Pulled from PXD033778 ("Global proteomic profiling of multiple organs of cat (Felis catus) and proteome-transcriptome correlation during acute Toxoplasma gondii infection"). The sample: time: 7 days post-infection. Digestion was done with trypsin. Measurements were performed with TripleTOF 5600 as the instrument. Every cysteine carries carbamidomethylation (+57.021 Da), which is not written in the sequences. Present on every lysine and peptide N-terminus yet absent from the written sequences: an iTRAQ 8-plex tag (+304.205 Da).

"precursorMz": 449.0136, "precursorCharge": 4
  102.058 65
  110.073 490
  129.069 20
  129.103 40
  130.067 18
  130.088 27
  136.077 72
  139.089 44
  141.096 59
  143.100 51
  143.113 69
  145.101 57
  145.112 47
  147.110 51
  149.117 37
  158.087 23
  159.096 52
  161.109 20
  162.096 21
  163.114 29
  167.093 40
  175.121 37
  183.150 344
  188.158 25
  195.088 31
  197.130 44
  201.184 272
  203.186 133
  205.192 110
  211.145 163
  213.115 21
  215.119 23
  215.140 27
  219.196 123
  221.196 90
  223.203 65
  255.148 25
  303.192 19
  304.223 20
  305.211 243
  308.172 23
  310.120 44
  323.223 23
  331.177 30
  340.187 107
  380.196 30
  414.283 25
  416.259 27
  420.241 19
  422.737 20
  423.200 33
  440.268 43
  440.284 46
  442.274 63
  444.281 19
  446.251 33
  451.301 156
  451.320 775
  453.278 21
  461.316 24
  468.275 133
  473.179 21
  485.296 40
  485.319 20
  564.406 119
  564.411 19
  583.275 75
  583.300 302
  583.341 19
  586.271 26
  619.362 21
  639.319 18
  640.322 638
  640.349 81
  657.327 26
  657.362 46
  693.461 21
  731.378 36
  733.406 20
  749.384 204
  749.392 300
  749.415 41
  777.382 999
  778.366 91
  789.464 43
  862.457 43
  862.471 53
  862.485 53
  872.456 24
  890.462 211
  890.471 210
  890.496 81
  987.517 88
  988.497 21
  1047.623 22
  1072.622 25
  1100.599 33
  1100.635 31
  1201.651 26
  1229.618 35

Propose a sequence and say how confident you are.
YDGHLPIEIK
Reliability: 0.99

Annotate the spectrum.
110.073	immonium H
136.077	immonium Y
167.093	internal-GH-CO
183.150	internal-LP-CO
195.088	internal-GH
211.145	internal-LP
305.211	intact tag
308.172	internal-GHL
340.187	internal-PIE
380.196	b_4-H2O 2+
423.200	internal-DGHL
440.284	a_1
451.320	y_1
468.275	b_1
564.406	y_2
583.300	b_2
640.322	b_3
749.384	a_4
777.382	b_4
862.471	a_5
872.456	b_5-H2O
890.471	b_5
987.517	b_6
1100.599	b_7

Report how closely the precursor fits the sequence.
The computed m/z is 449.0159; the error is therefore -5.1 ppm.

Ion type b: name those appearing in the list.
b1, b2, b3, b4, b5, b6 and b7.

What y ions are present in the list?
y1 and y2.